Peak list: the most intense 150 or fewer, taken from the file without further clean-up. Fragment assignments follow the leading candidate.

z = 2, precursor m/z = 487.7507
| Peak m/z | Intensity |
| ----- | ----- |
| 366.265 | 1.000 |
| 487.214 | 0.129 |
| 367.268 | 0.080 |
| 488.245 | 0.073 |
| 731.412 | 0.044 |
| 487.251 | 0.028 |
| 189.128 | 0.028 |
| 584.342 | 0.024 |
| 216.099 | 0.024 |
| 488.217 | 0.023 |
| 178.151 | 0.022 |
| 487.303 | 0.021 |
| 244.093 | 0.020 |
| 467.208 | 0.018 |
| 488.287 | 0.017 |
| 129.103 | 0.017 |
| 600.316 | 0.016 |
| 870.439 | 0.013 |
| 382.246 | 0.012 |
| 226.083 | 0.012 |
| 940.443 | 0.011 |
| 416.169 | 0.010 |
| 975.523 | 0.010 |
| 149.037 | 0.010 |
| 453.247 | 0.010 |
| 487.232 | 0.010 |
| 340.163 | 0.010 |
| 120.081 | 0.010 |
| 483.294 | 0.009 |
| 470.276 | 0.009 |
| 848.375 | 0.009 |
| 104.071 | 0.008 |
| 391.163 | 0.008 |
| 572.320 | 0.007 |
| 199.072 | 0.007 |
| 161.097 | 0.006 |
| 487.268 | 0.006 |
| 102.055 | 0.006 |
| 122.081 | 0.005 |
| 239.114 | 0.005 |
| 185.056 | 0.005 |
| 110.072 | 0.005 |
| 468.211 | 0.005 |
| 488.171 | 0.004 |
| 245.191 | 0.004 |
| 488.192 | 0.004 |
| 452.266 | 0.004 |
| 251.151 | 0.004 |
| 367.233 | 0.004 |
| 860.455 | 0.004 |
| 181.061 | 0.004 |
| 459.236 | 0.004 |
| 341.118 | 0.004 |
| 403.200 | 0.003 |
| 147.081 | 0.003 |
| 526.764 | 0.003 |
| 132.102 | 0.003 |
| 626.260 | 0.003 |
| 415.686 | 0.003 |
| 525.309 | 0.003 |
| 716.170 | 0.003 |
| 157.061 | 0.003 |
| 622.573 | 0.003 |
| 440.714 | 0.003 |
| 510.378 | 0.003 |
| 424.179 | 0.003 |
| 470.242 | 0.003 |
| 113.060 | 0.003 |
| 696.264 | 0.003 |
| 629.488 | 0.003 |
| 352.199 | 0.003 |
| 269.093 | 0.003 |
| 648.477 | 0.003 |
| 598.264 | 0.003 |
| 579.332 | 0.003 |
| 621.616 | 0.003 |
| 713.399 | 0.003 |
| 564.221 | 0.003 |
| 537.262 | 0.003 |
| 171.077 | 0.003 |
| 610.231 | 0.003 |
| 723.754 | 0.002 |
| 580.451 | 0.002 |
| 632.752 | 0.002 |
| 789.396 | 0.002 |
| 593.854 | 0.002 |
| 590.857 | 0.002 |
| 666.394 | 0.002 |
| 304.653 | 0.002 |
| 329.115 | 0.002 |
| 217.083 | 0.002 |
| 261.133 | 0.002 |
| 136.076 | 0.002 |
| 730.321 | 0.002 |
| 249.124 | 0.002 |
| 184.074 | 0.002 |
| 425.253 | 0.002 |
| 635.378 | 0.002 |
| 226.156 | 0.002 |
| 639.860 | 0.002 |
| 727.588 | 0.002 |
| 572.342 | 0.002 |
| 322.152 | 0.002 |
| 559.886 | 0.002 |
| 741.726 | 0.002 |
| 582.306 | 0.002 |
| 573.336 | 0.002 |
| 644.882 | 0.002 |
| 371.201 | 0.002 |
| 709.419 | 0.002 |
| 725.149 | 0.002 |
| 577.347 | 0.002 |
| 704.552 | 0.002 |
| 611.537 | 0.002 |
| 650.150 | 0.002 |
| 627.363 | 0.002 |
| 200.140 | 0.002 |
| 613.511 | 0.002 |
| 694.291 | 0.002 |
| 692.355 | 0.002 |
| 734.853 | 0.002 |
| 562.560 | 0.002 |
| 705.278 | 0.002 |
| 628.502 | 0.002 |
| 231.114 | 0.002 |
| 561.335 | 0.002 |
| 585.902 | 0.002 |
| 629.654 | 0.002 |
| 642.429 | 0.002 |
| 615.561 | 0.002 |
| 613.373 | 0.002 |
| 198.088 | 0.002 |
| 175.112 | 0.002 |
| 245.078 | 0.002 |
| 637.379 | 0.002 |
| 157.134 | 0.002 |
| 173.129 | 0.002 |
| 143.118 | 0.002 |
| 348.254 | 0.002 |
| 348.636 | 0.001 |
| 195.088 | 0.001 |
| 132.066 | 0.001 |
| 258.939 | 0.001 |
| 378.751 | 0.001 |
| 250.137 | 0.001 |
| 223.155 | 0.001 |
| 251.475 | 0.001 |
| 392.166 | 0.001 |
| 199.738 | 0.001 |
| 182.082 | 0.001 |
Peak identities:
m/z 731.41: y_6
m/z 584.34: y_5
m/z 216.10: a_2
m/z 244.09: b_2
m/z 382.25: y_3
m/z 226.08: b_2-H2O
m/z 120.08: imm F
m/z 483.29: y_4
m/z 391.16: b_3
m/z 102.06: imm E
m/z 110.07: imm H
m/z 245.19: y_2
m/z 860.46: y_7
m/z 132.10: y_1
m/z 713.40: y_6-H2O
m/z 730.32: b_6
m/z 392.17: b_3 13C
Proposed sequence: NEFTTHIL, fairly high
Modified residues: none
Molecular formula: C44H67N11O14
Monoisotopic mass: 973.4869 Da
Error: -0.1 ppm
Share of listed intensity explained: 9%
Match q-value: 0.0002
Species: Homo sapiens
Measured neutral mass: 973.487 Da
Order taken from the database: none

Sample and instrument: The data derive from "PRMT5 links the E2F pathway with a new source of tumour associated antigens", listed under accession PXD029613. Sample organism: Homo sapiens. Experimental condition: strain: HCT116; material: colon cancer cells. Note that the peptides were measured with no protease digestion. These spectra were measured on Orbitrap Fusion Lumos.